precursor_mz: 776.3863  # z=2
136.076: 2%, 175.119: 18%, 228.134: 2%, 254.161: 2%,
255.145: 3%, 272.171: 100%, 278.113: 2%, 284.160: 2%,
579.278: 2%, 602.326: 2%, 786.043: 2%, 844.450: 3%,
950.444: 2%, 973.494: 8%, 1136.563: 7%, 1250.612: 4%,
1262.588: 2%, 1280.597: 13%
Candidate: STLNYEEISKDPR - confident, 99%
Chemical formula: C66H106N18O25
Share of listed intensity explained: 99%
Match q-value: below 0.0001
Source protein: ATP-dependent Clp protease proteolytic subunit (KK1_012789, A0A151THJ8)
Residues: 282-294
Organism: Cajanus cajan
Order taken from the database: S1-L3, E7-I8, S9-D11
Marked peaks: y(2) 272.17 | y(1) 175.12 | b(11) 1280.60 | y(8) 973.49 | y(9) 1136.56 | y(10) 1250.61 | y(2)-NH3 255.15 | y(7) 844.45 | b(5) 579.28 | y(5) 602.33 | internal-LN 228.13 | b(3)-H2O 284.16 | b(11)-H2O 1262.59 | internal-NY 278.11 | imm(Y) 136.08 | b(8) 950.44 | y(2)-H2O 254.16

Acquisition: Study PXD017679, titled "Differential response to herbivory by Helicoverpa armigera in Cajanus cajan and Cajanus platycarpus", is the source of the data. The sample material stems from Cajanus cajan. Recorded for this sample: material: leaf. Cleaved with trypsin. Instrument for these spectra: Q Exactive HF.